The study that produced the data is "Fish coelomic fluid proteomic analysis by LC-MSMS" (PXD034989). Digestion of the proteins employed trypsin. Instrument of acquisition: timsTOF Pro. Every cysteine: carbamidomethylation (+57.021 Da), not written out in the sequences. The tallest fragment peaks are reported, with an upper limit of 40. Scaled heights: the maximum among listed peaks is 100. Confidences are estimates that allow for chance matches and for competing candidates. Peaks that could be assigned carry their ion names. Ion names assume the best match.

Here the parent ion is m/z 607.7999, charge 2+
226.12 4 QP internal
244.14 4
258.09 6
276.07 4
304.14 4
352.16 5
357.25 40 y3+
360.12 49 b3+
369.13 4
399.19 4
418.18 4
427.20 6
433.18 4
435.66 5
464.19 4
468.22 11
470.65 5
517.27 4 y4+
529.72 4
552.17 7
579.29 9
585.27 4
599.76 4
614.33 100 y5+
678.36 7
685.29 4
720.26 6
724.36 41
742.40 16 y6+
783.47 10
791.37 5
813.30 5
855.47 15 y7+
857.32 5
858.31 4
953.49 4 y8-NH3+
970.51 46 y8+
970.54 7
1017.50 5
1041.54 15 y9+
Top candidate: [+42.0106]-MADLQPCPLK
Reliability: 99%
Molecular formula: C52H87N13O16S2
Error: +1.4 ppm
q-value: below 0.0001
Protein match: Biotinidase (LOC116066871, A0A8C9ZR97)
Observed mass: 1213.585 Da